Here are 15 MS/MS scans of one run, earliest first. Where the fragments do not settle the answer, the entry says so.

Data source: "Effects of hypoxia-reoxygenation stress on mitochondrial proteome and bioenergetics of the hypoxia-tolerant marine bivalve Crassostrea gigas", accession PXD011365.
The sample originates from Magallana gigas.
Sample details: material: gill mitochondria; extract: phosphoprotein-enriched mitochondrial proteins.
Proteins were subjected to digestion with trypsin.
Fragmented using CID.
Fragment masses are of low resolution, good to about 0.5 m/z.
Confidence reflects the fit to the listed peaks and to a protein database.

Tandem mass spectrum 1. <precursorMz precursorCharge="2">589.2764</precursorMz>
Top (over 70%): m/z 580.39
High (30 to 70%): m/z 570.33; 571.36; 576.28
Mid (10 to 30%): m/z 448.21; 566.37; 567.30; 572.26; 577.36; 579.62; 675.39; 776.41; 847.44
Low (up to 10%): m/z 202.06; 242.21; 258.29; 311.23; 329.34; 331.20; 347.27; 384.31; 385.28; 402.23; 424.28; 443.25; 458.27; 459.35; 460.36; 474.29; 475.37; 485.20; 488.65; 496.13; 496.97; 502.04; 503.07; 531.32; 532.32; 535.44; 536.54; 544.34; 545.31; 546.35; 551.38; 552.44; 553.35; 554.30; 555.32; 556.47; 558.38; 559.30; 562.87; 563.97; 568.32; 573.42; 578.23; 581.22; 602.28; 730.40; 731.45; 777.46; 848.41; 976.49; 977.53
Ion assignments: {"448.21": "y4", "576.28": "y5", "675.39": "y6", "776.41": "y7", "847.44": "y8", "424.28": "y8^2", "976.49": "y9", "532.32": "y10^2", "202.06": "b2", "331.20": "b3", "402.23": "b4", "503.07": "b5", "602.28": "b6", "730.40": "b7", "559.30": "y5-17", "485.20": "b5-18", "580.39": "parent-18^2", "577.36": "y5 13C", "731.45": "b7 13C", "777.46": "y7 13C", "848.41": "y8 13C", "977.53": "y9 13C"}
Best match: NSEATVQN(+0.98)GTR
P(correct): 90%
Mods: deamidation on N8
Formula: C45H76N16O21

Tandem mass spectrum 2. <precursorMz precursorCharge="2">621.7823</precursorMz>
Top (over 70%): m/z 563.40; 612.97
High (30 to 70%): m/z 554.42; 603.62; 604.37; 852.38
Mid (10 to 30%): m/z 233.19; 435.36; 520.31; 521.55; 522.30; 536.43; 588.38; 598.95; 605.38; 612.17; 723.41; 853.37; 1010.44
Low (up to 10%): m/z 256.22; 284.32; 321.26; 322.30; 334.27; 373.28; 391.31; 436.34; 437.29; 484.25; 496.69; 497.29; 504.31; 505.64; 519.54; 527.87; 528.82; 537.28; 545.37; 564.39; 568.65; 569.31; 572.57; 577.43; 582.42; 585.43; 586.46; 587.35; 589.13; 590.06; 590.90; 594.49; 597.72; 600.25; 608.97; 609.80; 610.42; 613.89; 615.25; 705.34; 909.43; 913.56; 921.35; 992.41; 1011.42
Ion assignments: {"233.19": "y2", "334.27": "y3", "391.31": "y4", "520.31": "y5", "921.35": "y9", "586.46": "y11^2", "437.29": "b4", "723.41": "b7", "852.38": "b8", "909.43": "b9", "1010.44": "b10", "563.40": "b11^2", "373.28": "y4-18", "705.34": "b7-18", "992.41": "b10-18", "554.42": "b11-18^2", "612.97": "parent-18^2", "853.37": "b8 13C", "1011.42": "b10 13C"}
Best match: AHIN(+0.98)GQTEGTDV
P(correct): 90%
Mods: deamidation on N4
Formula: C50H79N15O22

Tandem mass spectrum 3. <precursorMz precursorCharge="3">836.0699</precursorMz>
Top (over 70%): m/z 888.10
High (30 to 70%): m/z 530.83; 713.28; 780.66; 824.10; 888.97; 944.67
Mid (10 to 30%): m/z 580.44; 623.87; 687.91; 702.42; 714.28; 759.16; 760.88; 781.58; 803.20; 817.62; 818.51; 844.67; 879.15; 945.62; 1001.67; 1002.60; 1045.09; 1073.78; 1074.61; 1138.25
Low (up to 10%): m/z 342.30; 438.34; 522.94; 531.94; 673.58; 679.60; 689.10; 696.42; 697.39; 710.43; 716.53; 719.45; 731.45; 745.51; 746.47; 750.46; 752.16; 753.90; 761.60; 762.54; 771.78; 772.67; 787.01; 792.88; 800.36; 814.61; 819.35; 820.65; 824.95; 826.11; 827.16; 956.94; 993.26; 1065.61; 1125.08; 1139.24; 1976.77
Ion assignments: {"719.45": "y7", "438.34": "y8^2", "530.83": "y10^2", "580.44": "y11^2", "623.87": "y12^2", "687.91": "y13^2", "780.66": "y15^2", "844.67": "y16^2", "888.10": "y17^2", "944.67": "y18^2", "1001.67": "y19^2", "1045.09": "y20^2", "1073.78": "y21^2", "1138.25": "y22^2", "759.16": "y22^3", "792.88": "y23^3", "731.45": "b7", "702.42": "y7-17", "879.15": "y17-18^2", "342.30": "b3-18", "713.28": "b7-18", "800.36": "b8-18", "714.28": "b7-18 13C"}
Best match: ETEGSNLSQGQQSVGQRPVSSSSR at M+1
P(correct): 99%
Mods: none
Formula: C98H165N35O42

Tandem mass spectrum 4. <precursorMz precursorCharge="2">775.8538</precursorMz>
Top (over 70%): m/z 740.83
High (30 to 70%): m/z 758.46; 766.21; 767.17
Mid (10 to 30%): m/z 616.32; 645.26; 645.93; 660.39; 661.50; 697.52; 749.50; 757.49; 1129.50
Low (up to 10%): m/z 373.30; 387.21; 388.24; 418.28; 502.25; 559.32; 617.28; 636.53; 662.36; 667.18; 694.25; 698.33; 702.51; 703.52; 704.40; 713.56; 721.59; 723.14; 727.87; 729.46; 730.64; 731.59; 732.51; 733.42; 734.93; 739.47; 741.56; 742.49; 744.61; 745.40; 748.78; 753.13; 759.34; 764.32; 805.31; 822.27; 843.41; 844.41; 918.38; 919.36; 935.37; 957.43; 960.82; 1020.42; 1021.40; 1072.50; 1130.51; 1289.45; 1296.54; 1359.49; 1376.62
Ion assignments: {"373.30": "y3", "502.25": "y4", "616.32": "y5", "729.46": "y6", "843.41": "y7", "957.43": "y8", "1072.50": "y9", "1129.50": "y10", "1289.45": "y11", "645.26": "y11^2", "822.27": "b7", "935.37": "b8", "1376.62": "b12", "805.31": "b7-17", "918.38": "b8-17", "1359.49": "b12-17", "767.17": "parent-18^2", "617.28": "y5 13C", "844.41": "y7 13C", "1130.51": "y10 13C"}
Best match: FNC(+57.02)GN(+0.98)NNINEVVR
P(correct): 95%
Mods: carbamidomethylation on C3 and deamidation on N5
Formula: C63H99N21O23S

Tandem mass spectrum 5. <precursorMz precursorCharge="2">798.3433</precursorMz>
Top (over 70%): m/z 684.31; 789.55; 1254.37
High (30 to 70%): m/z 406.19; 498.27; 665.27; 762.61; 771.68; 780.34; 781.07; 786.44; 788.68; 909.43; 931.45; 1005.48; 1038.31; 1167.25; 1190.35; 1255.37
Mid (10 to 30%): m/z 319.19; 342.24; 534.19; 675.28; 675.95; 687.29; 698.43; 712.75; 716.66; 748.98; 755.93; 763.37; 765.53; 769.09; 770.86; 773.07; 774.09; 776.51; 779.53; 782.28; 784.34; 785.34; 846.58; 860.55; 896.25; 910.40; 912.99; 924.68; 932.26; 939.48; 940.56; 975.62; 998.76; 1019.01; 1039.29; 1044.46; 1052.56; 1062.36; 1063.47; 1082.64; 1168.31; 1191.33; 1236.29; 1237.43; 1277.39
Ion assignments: {"319.19": "y3", "406.19": "y4", "534.19": "y5", "665.27": "y6", "909.43": "y8", "1038.31": "y9", "1167.25": "y10", "1254.37": "y11", "684.31": "y12^2", "342.24": "b3", "687.29": "b6", "931.45": "b8", "1062.36": "b9", "1190.35": "b10", "1277.39": "b11", "784.34": "b7-18", "1044.46": "b9-18", "789.55": "parent-18^2", "910.40": "y8 13C", "932.26": "b8 13C", "1039.29": "y9 13C", "1063.47": "b9 13C", "1168.31": "y10 13C", "1191.33": "b10 13C", "1255.37": "y11 13C"}
Best match: DLLSEEDEMQSN(+0.98)GK
P(correct): 95%
Mods: deamidation on N12
Formula: C63H102N16O30S

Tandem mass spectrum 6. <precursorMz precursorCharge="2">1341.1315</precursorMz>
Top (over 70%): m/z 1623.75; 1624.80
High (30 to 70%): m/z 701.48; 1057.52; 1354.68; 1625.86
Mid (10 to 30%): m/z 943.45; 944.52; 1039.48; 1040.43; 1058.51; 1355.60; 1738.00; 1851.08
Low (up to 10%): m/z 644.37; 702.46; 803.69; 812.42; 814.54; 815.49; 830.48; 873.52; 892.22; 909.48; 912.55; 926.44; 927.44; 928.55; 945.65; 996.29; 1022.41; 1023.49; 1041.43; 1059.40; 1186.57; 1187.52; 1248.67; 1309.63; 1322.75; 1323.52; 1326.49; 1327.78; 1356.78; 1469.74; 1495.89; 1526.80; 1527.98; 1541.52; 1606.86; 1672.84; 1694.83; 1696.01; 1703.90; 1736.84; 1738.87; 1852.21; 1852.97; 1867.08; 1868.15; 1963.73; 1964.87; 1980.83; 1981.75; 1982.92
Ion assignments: {"644.37": "y6", "701.48": "y7", "814.54": "y8", "943.45": "y9", "1186.57": "y11", "1354.68": "y13", "1469.74": "y14", "1526.80": "y15", "1623.75": "y16", "1736.84": "y17", "1851.08": "y18", "1248.67": "y24^2", "830.48": "b8", "944.52": "b9", "1057.52": "b10", "1326.49": "b13", "1738.00": "b17", "1606.86": "y16-17", "927.44": "b9-17", "1039.48": "b10-18", "1309.63": "b13-17", "945.65": "b9 13C", "1058.51": "b10 13C", "1187.52": "y11 13C", "1355.60": "y13 13C", "1527.98": "y15 13C", "1624.80": "y16 13C", "1738.87": "b17 13C", "1852.21": "y18 13C"}
Best match: ALSEAETQNLPGDPANEEIGPMGPSR at M+1
P(correct): 95%
Mods: none
Formula: C111H178N32O43S

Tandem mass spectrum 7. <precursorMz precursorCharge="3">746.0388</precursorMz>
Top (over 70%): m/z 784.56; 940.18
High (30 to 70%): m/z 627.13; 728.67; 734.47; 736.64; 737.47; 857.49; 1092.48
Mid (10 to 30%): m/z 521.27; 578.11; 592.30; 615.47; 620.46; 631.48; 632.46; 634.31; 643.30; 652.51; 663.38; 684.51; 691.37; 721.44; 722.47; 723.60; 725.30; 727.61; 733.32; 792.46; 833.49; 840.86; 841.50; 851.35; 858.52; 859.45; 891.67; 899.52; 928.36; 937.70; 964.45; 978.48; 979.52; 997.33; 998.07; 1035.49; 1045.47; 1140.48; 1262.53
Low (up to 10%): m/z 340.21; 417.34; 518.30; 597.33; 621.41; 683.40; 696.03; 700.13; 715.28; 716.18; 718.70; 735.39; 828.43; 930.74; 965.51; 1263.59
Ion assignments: no assignments
Best match: no confident match

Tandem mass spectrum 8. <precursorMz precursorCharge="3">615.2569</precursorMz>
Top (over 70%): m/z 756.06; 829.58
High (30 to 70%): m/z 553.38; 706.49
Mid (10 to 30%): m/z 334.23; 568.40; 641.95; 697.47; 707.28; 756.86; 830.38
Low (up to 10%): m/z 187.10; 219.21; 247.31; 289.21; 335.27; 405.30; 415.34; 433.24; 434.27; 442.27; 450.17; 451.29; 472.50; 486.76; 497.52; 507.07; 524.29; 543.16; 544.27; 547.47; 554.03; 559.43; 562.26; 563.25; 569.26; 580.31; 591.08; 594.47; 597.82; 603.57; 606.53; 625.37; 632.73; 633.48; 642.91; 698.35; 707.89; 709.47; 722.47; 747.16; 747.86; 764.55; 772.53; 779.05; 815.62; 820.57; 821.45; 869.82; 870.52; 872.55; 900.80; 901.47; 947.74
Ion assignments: {"187.10": "y3^2", "632.73": "y10^2", "580.31": "b5", "747.16": "y13-17^2", "562.26": "b5-18"}
Best match: C(+71.04)C(+57.02)GTSQC(+57.02)TRC(+57.02)SVPEK
P(correct): 35%

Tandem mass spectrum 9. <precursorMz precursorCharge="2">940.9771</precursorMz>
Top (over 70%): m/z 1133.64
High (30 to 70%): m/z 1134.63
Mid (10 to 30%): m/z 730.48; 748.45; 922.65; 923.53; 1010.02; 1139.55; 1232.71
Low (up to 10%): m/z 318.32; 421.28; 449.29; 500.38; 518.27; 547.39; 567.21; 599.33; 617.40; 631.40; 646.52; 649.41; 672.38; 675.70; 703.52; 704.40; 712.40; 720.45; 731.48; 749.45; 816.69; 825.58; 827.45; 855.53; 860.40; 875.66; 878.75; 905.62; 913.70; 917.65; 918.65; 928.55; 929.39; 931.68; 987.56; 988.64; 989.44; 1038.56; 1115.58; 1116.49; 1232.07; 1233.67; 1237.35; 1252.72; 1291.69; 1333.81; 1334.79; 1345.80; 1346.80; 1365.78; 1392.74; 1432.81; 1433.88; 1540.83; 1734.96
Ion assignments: {"547.39": "y5", "923.53": "y8", "1038.56": "y9", "1139.55": "y10", "1252.72": "y11", "1365.78": "y12", "825.58": "b8-18"}
Best match: EASDIILTDDNFTSIVK
P(correct): 85%
Mods: none
Formula: C82H133N19O31

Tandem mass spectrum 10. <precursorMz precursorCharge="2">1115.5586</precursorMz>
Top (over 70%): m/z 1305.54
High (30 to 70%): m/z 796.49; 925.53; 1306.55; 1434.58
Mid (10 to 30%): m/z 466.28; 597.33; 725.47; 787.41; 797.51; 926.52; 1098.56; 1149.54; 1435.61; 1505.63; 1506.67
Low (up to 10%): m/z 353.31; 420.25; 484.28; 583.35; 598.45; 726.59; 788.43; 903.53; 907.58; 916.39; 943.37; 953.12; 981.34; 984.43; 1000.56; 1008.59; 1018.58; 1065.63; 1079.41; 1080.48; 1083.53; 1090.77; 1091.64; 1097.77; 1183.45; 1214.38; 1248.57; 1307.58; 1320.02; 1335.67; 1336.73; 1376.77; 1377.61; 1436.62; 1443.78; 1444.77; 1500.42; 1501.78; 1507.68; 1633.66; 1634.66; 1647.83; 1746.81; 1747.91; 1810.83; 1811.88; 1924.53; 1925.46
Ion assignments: {"420.25": "y3", "583.35": "y4", "787.41": "y6", "916.39": "y7", "1079.41": "y8", "1305.54": "y10", "1434.58": "y11", "1505.63": "y12", "1633.66": "y13", "1746.81": "y14", "484.28": "b4", "597.33": "b5", "725.47": "b6", "796.49": "b7", "925.53": "b8", "1443.78": "b12", "1647.83": "b14", "1810.83": "b15", "353.31": "b3-18", "466.28": "b4-18", "907.58": "b8-18", "598.45": "b5 13C", "726.59": "b6 13C", "788.43": "y6 13C", "797.51": "b7 13C", "926.52": "b8 13C", "1080.48": "y8 13C", "1306.55": "y10 13C", "1435.61": "y11 13C", "1444.77": "b12 13C", "1506.67": "y12 13C", "1634.66": "y13 13C", "1747.91": "y14 13C", "1811.88": "b15 13C"}
Best match: (+57.02)-VLTILQAEPEYEGFYIC(+57.02)K
P(correct): 75%

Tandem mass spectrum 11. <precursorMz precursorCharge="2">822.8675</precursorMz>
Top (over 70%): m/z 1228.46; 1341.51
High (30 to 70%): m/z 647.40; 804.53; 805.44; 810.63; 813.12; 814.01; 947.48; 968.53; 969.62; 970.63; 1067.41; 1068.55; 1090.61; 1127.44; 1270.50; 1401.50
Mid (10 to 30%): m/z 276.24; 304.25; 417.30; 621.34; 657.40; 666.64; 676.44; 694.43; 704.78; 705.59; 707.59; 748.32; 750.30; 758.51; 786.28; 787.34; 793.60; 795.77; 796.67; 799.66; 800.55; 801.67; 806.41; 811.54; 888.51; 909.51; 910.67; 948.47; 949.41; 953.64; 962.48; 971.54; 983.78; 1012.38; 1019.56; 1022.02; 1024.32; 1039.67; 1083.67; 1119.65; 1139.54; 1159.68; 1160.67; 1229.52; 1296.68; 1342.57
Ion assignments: {"621.34": "y5", "750.30": "y6", "1012.38": "y8", "1127.44": "y9", "1228.46": "y10", "1341.51": "y11", "304.25": "b2", "417.30": "b3", "748.32": "b6", "1024.32": "b8", "1139.54": "b9", "1270.50": "b10", "1401.50": "b11", "276.24": "a2", "1229.52": "y10 13C", "1342.57": "y11 13C"}
Best match: (+57.02)-VFITDDFEDMMPK
P(correct): 70%

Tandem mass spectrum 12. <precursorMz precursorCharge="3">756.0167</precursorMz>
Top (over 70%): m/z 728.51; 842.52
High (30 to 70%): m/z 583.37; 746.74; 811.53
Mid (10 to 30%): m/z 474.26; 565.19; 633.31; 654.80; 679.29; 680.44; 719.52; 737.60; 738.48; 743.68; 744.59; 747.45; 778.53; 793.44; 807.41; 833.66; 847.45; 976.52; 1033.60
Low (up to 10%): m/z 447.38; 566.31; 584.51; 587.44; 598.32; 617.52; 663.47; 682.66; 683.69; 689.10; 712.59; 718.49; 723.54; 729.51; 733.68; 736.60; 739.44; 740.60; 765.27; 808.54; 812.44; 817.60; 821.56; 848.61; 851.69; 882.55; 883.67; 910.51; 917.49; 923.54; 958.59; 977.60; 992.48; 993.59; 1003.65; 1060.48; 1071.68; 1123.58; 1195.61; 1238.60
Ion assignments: {"447.38": "y4", "633.31": "y6", "807.41": "y7", "1195.61": "y10", "598.32": "y10^2", "654.80": "y11^2", "728.51": "y12^2", "842.52": "y14^2", "1033.60": "y18^2", "583.37": "b6", "811.53": "b8", "958.59": "b9", "1071.68": "b10", "817.60": "b14^2", "910.51": "b16^2", "1003.65": "b18^2", "1060.48": "b19^2", "680.44": "b7-18", "793.44": "b8-18", "584.51": "b6 13C", "808.54": "y7 13C", "812.44": "b8 13C"}
Best match: LSPEGVDIFLDC(+57.02)LC(+71.04)GEDANK
P(correct): 40%

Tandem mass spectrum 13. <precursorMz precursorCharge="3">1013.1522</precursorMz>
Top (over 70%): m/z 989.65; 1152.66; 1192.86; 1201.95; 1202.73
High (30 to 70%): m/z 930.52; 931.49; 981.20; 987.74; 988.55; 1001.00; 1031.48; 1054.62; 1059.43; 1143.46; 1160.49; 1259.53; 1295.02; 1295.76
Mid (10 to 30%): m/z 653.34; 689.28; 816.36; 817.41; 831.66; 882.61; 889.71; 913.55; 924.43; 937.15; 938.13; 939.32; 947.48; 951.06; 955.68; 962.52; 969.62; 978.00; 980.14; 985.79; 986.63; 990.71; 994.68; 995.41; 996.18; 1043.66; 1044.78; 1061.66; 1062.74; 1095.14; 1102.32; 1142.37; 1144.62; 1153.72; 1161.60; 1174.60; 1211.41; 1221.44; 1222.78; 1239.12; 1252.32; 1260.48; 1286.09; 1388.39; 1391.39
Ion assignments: {"653.34": "y6", "816.36": "y7", "1031.48": "y9", "1160.49": "y10", "1259.53": "y11", "989.65": "y17^2", "1239.12": "y21^2", "1295.76": "y22^2", "1054.62": "b18^2", "1161.60": "y10 13C", "1260.48": "y11 13C"}
Best match: TFKALQQN(+0.98)QPFIFDVVETNYGNGYDK
P(correct): 30%
Not ruled out: TFKALQQNQPFIFDVVETNYGNGYDK at M+1 25%; TFKALQQNQ(+0.98)PFIFDVVETNYGNGYDK 20%; TFKALQQ(+0.98)NQPFIFDVVETNYGNGYDK 5%
The extra dalton could be deamidation or an isotope peak.

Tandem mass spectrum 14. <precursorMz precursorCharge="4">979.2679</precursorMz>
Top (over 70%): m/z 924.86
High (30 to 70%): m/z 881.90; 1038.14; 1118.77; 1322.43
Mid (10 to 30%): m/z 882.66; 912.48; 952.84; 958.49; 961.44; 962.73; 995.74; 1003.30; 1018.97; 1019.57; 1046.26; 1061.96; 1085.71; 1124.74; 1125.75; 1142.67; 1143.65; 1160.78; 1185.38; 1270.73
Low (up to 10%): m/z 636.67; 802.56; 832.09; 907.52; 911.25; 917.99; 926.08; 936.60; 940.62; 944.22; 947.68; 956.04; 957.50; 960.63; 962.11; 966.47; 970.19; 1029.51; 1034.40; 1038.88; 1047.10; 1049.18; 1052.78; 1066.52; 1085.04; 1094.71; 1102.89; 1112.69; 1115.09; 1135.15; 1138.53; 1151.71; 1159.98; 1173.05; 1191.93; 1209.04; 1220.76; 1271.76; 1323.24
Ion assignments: {"1085.71": "y9", "1046.26": "y18^2", "1102.89": "y19^2", "1322.43": "y24^2", "881.90": "y24^3", "924.86": "y25^3", "1018.97": "y28^3", "1038.14": "y29^3", "1061.96": "y30^3", "1185.38": "y34^3", "802.56": "b9", "1029.51": "b12", "1142.67": "b13", "1270.73": "b14", "1124.74": "b13-18", "912.48": "b11-18 or b20^2", "1125.75": "b13-18 13C", "1143.65": "b13 13C", "1271.76": "b14 13C"}
Best match: GTMATVVAAGAVLKPGGIDISPEDTLISYLPLAHSYER at M+1
P(correct): 85%
Mods: none
Formula: C175H282N44O55S

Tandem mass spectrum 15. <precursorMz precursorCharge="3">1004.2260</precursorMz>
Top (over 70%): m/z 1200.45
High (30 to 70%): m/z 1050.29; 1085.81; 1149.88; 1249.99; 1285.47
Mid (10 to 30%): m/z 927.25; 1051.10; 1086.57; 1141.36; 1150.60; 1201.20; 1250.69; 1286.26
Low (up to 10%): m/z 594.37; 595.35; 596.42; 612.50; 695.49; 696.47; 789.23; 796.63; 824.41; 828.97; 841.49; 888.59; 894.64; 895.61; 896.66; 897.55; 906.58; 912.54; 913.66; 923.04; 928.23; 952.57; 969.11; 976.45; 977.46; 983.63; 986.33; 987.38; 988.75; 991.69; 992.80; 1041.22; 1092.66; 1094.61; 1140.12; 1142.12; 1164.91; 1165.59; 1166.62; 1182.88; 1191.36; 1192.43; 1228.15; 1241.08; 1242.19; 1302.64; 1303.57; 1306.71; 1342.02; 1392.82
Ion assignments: no assignments
Best match: unknown